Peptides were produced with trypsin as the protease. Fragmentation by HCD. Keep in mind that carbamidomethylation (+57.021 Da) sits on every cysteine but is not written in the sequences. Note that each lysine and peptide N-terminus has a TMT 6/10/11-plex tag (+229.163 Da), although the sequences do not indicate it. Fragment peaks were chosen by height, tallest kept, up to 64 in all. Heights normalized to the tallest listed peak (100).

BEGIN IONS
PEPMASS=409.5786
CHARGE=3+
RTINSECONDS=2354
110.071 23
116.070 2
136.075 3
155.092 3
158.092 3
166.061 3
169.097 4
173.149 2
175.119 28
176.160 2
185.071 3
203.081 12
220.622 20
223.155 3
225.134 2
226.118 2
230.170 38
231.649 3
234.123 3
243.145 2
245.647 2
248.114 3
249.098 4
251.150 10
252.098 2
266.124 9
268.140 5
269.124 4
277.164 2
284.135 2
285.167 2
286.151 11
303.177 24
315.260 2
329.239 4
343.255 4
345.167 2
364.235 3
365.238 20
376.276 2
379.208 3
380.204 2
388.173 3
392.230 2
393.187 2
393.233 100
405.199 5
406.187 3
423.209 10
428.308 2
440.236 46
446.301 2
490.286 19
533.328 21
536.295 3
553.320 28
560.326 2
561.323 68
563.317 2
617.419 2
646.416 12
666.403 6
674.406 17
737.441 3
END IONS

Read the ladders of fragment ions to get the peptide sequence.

The precursor ion (m/z 409.5786, charge 3+) has a neutral mass of 1225.714 Da.

y series (read from the C-terminus; start 19.018, water plus a proton):
y1 175.119: +156.101 = R
y2 303.177: +128.058 = Q
y3 440.236: +137.059 = H
y4 553.320: +113.084 = L/I
y5 666.403: +113.083 = L/I
y6 737.441: +71.038 = A
Delta mass, final y ion to intact peptide (MH+): 489.28 = maybe L/I + M(+15.99), or P + Y, after taking off the terminal +229.16; order not shown

b ions read from the N-terminal end; the starting point is a proton (1.007):
b1 393.233: +392.226 = Y with the terminal +229.16
b2 490.286: +97.053 = P
b3 561.323: +71.037 = A
b4 674.406: +113.083 = L/I

The matched peptide is YPALLHQR, calculated mass 1225.713 Da. Telling L from I takes more than these masses.

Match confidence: 0.99
Identified fragments: y1 175.119, y2 303.177, y3 440.236, y3 2+ 220.622, y4 553.320, y4 2+ 277.164, y5 666.403, y6 737.441, b1 393.233, b2 490.286, b3 561.323, b4 674.406, y1-NH3 158.092, y2-H2O 285.167, y2-NH3 286.151, y3-NH3 423.209, y4-NH3 536.295, a1 365.238, a3 533.328, a4 646.416, int PA 169.097, int LH-CO 223.155, int LH 251.150, int HQ 266.124, int LLH 364.235, int LHQ 379.208, imm H 110.071, imm Y 136.075, cleaved tag 230.170